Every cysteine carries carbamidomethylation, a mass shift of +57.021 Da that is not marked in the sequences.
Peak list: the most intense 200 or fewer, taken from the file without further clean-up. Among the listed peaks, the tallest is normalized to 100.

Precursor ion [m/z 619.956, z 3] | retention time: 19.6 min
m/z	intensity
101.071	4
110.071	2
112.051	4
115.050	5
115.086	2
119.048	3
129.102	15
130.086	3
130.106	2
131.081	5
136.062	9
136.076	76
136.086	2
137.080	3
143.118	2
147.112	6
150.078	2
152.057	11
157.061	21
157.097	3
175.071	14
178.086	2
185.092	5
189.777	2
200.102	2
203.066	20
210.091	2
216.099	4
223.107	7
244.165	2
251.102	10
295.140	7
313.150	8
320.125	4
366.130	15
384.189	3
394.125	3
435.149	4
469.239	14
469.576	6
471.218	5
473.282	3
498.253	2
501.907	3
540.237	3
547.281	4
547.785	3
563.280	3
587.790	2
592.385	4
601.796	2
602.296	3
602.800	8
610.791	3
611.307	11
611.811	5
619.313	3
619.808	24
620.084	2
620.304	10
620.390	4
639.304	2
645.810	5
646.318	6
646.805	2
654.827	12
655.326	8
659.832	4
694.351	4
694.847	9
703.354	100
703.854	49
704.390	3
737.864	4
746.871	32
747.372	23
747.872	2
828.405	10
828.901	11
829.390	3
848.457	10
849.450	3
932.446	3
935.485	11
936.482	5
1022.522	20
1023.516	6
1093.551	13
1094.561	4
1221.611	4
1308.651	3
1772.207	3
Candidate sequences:
1. SDYSPSQASSGSSNTRVK (99%)
Modified residues: none; Elemental formula: C74H120N24O32; Monoisotopic mass: 1856.8500 Da; Bonds covered: 10 of 17; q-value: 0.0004; Protein: Leucine-rich repeat-containing protein 7 (LRRC7, Q96NW7); Residues: 688-705; Protein's organism: Homo sapiens; Precursor neutral mass: 1856.846 Da; Termini: one end was not made by the enzyme; Order not shown by the fragments: S1-D2, G11-V17
Marked peaks:
mz,ion
101.071,Imm-Q
129.102,y1-H2O+
130.086,y1-NH3+
130.106,y1-H2O+ M+1
136.076,Imm-Y
137.080,Imm-Y M+1
147.112,y1+
157.097,internal SP-CO
175.071,a2+
185.092,internal SP
200.102,internal QA
203.066,b2+
216.099,internal SQ
223.107,internal YS-CO
251.102,internal YS
295.140,internal PSQ-H2O
313.150,internal PSQ
366.130,b3+
384.189,internal PSQA
435.149,b4-H2O+
471.218,internal PSQAS
547.281,y11++
547.785,y11++ M+1
602.800,y12-NH3++
611.307,y12++
611.811,y12++ M+1
646.318,y13-NH3++
654.827,y13++
655.326,y13++ M+1
694.351,y14-H2O++
694.847,y14-NH3++
703.354,y14++
703.854,y14++ M+1
737.864,y15-H2O++
746.871,y15++
747.372,y15++ M+1
747.872,y15++ M+2
828.405,y16++
828.901,y16++ M+1
848.457,y8+
935.485,y9+
936.482,y9+ M+1
1022.522,y10+
1023.516,y10+ M+1
1093.551,y11+
1094.561,y11+ M+1
1221.611,y12+
1308.651,y13+

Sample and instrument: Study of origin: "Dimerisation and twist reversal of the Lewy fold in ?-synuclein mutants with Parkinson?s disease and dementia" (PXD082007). Sampled organism(s): Homo sapiens. Sample conditions: material: brain; extract: sarkosyl-insoluble fraction; method: label-free LC-MS/MS, Q Exactive Plus. Protease used: trypsin. Ion dissociation was performed by HCD.